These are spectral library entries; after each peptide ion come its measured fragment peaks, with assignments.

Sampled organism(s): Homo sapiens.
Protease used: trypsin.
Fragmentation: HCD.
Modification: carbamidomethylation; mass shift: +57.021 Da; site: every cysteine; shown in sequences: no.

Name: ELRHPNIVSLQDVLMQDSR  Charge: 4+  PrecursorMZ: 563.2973
158.093 7 y1-NH3
169.097 20
169.133 13
173.092 18
173.128 14
175.119 26 y1
183.150 7
186.124 100
187.108 10
197.128 12
199.180 48
201.123 11
214.118 23
215.139 15 a2
217.138 8
227.066 8
227.175 20
228.135 9
230.113 26
242.150 10
243.134 7 b2
244.092 28
247.139 7
260.196 11
262.150 69 y2
281.124 18
309.119 7
342.180 10
344.156 8
357.176 10 internal LQD
373.281 9
374.199 7 b6++
377.178 13 y3
391.163 7
413.239 7
430.738 9 b7++
444.211 9 internal SLQD
474.201 7
487.220 8 y4-H2O
488.215 11 y4-NH3
502.325 12
505.236 42 y4
514.783 11 b9-H2O++
523.788 7 b9++
524.279 10
536.295 16 b4
569.377 8
571.324 7 b10-H2O++
595.296 8
596.302 12
615.407 12
636.274 76 y5
701.881 14 b12++
749.360 73 y6
785.513 45
860.477 10 b7
861.468 6
882.427 10
895.553 9
896.544 29
913.571 48
959.548 20 b8
963.448 9 y8
1022.628 18
Probability correct: 0.99

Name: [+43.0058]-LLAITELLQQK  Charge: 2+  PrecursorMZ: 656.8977
101.071 4 immonium Q
102.055 6 immonium E
102.068 3
104.053 3
120.081 24
124.080 3
129.102 38 a1
130.086 7 y1-NH3
133.086 10
136.075 6
147.112 15 y1
157.097 58 b1
157.133 8 internal LA-CO
173.128 10
175.119 3
185.128 9 internal LA
185.164 3
187.144 3 internal IT-CO
197.128 3 internal IT-H2O
199.180 10 internal LL-CO
201.087 10
201.122 7
215.139 8 internal IT
227.174 10 internal LL
229.118 3
242.149 4 internal LQ
242.186 6 a2
243.133 5 internal EL
257.160 6 y2-H2O
258.143 10 y2-NH3
270.180 100 b2
275.171 11 y2
277.117 3
286.175 3 internal AIT
298.211 7 internal LAI
325.291 3
341.217 93 b3
344.179 5 internal ITE
385.218 16 y3-H2O
386.201 18 y3-NH3
403.228 19 y3
454.301 19 b4
457.264 6 internal ITEL
478.973 3
516.311 18 y4
528.300 3
537.336 12 b5-H2O
555.349 5 b5
629.398 17 y5
641.391 4
666.380 13 b6-H2O
684.395 4 b6
713.379 3
758.436 17 y6
797.472 3 b7
842.460 4 y7-NH3
859.485 65 y7
954.550 3 y8-H2O
955.539 3 y8-NH3
972.569 35 y8
1026.581 5 y9-NH3
1043.605 31 y9
1110.571 3
1156.686 8 y10
Probability correct: 0.99